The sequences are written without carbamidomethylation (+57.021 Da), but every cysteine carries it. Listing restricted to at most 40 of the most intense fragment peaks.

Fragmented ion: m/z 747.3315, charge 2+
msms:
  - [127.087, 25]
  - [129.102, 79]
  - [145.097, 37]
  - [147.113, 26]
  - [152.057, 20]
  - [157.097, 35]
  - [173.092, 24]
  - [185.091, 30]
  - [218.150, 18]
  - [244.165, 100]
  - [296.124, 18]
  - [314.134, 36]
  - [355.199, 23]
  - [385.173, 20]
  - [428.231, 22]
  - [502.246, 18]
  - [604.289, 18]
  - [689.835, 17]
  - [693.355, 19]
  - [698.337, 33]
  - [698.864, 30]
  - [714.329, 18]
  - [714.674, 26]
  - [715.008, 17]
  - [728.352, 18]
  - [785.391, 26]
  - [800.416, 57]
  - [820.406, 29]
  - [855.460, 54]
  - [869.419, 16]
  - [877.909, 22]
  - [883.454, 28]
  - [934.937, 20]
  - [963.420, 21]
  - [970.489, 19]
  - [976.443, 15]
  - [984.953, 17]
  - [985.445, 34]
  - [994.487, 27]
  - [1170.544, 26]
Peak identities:
y1 147.113
y2 218.150
y5 604.289
y7 800.416
b2 185.091
b3 314.134
b4 385.173
y1-18 129.102
y8-98 883.454
y8-18 963.420
b3-18 296.124
a2 157.097
precursor-98^2 698.337
Suggested sequence: SPEAQT[Phospho]PVQEEAK (99%)
Modified residues: phosphorylation on T6
Calculated mass: 1492.6447 Da
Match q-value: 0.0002
Taxon: Mus musculus
Neutral mass: 1492.648 Da

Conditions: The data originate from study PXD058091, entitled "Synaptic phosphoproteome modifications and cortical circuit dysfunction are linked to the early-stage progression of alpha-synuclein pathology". The sample was prepared from Mus musculus. Recorded for this sample: strain: C57; material: sensorimotor cortex homogenate; treatment: alpha-synuclein preformed fibrils; time: 3 months post-injection; extract: phosphopeptide enrichment (PolyMAC). The digest was prepared with trypsin. Spectra were acquired by HCD fragmentation; the instrument was Orbitrap Fusion Lumos.